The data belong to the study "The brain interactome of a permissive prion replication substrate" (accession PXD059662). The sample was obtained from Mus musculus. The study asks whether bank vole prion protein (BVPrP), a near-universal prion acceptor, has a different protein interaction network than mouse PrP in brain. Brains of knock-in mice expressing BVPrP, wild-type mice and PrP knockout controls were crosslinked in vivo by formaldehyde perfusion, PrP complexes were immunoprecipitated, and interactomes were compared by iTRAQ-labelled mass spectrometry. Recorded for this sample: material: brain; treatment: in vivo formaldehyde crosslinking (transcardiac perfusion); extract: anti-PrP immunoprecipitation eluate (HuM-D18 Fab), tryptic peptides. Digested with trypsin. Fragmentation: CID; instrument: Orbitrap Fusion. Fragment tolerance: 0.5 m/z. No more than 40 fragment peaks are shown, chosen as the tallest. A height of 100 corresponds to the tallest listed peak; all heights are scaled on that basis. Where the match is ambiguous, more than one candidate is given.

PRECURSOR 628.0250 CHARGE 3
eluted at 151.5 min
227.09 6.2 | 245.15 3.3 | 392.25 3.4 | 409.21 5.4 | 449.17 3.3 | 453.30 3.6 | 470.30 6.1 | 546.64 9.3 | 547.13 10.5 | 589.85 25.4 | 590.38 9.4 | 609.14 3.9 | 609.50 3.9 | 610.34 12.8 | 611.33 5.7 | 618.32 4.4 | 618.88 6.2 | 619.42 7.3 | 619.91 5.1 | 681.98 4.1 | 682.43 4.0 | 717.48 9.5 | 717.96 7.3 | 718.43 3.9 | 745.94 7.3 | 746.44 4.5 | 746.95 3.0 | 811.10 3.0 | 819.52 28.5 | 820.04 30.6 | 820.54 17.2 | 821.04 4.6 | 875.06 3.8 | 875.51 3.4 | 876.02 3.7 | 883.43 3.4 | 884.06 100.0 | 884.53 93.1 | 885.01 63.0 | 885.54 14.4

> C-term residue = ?
Proline [P].

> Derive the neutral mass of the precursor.
The m/z less the proton mass (1.00728), all multiplied by 3, is 1881.053 Da.

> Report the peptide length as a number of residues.
The peptide is 14 residues long.

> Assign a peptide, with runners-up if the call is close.
LK[iTRAQ8plex]EIVTNFLAGFEP (99%)

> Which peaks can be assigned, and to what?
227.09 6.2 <y2-H2O> | 245.15 3.3 <y2> | 392.25 3.4 <y3> | 409.21 5.4 <?> | 449.17 3.3 <y4> | 453.30 3.6 <?> | 470.30 6.1 <?> | 546.64 9.3 <b2> | 547.13 10.5 <?> | 589.85 25.4 <?> | 590.38 9.4 <?> | 609.14 3.9 <?> | 609.50 3.9 <?> | 610.34 12.8 <?> | 611.33 5.7 <?> | 618.32 4.4 <?> | 618.88 6.2 <?> | 619.42 7.3 <?> | 619.91 5.1 <?> | 681.98 4.1 <b9^2> | 682.43 4.0 <?> | 717.48 9.5 <b10^2> | 717.96 7.3 <?> | 718.43 3.9 <?> | 745.94 7.3 <b11^2> | 746.44 4.5 <?> | 746.95 3.0 <?> | 811.10 3.0 <?> | 819.52 28.5 <b12^2> | 820.04 30.6 <?> | 820.54 17.2 <?> | 821.04 4.6 <?> | 875.06 3.8 <?> | 875.51 3.4 <?> | 876.02 3.7 <?> | 883.43 3.4 <?> | 884.06 100.0 <b13^2> | 884.53 93.1 <?> | 885.01 63.0 <?> | 885.54 14.4 <?>

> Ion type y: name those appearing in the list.
y2, y3 and y4.

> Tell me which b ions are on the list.
b2, b9, b10, b11, b12 and b13.